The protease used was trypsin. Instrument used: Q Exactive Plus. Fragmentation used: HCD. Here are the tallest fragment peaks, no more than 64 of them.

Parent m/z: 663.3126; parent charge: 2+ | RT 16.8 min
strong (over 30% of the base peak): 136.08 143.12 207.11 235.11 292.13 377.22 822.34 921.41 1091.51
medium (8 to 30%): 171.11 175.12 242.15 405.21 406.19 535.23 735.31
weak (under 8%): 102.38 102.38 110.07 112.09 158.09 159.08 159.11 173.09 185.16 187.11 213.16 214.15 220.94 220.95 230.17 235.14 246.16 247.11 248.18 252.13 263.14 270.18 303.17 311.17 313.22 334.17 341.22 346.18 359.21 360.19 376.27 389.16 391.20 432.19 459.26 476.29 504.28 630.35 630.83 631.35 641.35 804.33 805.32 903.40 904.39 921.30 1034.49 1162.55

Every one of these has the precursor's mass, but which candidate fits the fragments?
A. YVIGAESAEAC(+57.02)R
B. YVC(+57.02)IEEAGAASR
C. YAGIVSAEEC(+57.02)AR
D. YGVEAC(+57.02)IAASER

C fits best. Per candidate, the matched b and y ions number 7 for A, 3 for B, 14 for C and 3 for D.

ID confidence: 99%
Fragment annotation: 292.13 is b3 | 921.41 is y8 | 822.34 is y7 | 136.08 is imm(Y) | 235.11 is b2 | 377.22 is a4 | 207.11 is a2 | 143.12 is int(GI-CO) | 1091.51 is y10 | 735.31 is y6 | 175.12 is y1 | 405.21 is b4 | 535.23 is y4 | 242.15 is int(AGI) | 406.19 is y3 | 171.11 is int(GI) | 341.22 is int(AGIV) | 1162.55 is y11 | 270.18 is int(GIV) | 476.29 is a5 | 1034.49 is y9 | 389.16 is y3-NH3 | 904.39 is y8-NH3 | 903.40 is y8-H2O | 187.11 is int(VS) | 185.16 is int(IV-CO) | 246.16 is y2 | 805.32 is y7-NH3 | 804.33 is y7-H2O | 158.09 is y1-NH3 | 213.16 is int(IV) | 159.11 is int(VS-CO) | 112.09 is imm(R-NH3) | 504.28 is b5 | 159.08 is int(SA)